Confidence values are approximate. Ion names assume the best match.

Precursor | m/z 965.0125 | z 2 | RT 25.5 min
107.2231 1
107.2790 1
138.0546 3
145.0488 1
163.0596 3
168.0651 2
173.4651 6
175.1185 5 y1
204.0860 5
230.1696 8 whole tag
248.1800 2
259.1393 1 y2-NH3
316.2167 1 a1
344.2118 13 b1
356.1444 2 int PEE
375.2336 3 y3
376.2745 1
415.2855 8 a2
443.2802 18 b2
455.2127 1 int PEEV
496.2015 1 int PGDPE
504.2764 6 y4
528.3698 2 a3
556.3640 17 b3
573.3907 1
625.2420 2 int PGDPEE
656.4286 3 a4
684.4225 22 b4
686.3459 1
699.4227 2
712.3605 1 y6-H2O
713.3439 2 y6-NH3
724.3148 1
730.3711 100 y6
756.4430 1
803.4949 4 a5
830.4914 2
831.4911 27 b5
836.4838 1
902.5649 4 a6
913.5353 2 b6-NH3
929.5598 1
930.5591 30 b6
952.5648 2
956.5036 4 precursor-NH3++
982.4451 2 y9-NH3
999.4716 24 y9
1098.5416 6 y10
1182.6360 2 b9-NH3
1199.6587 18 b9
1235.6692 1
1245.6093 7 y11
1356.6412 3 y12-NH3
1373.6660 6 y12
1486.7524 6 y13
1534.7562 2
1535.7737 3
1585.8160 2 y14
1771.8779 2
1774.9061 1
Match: [TMT6plex]-NVIQFVPGDPEEVTR
Reliability: almost certain, 99%
Other contenders: none in contention
Mods: a TMT 6/10/11-plex tag on the N-terminus; Elemental formula: C83[13C]4H138N21[15N]O27; Precursor error: -5.3 ppm; Share of listed intensity explained: 88%; Backbone bonds with an ion: 10 of 14; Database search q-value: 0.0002; Measured neutral mass: 1928.010 Da

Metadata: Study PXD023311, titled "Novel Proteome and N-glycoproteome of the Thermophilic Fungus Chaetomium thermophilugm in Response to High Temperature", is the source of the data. Biological source: Thermochaetoides thermophila. Sample details: strain: CGMCC 3.17990; material: mycelium; medium: CCM medium; time: 3 days growth; temperature: 30, 50 and 55 °C mixed in one TMT set; fraction: 14. The peptides come from proteins digested with trypsin. Setup: Q Exactive Plus, HCD.